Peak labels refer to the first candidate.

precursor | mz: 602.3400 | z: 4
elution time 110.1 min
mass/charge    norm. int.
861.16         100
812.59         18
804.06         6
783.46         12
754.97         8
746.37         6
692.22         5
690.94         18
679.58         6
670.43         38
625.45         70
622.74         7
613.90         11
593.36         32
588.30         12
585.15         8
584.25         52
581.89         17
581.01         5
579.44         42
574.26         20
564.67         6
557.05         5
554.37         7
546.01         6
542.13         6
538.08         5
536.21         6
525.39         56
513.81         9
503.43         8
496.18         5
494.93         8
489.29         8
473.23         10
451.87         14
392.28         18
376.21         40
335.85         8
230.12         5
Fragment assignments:
376.21,y1
536.21,y2
451.87,y5^2
525.39,y6^2
581.89,y7^2
625.45,y8^2
690.94,y9^2
754.97,y10^2
812.59,y11^2
542.13,y11^3
670.43,b5
335.85,b5^2
783.46,b6
392.28,b6^2
513.81,b8^2
579.44,b9^2
622.74,b10^2
679.58,b11^2
613.90,b10-H2O^2
Best candidate: (+229.16)-GALQAIDQMSLFRPLC(+57.02)K(+229.16), secure
Chemical formula: C101[13C]8H182N26[15N]2O28S2
Bond coverage: 10 of 16
Protein: 2-hydroxyacyl-CoA lyase 2 (Ilvbl, Q8BU33)
Precursor neutral mass: 2405.331 Da
Order taken from the database: G1-A5, R13-L15

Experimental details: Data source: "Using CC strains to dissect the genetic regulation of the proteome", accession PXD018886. In terms of species, the sample is from Mus musculus. Peptides were generated by digestion with trypsin. Setup: Orbitrap Fusion Lumos, CID. Fragment tolerance: 0.5 m/z.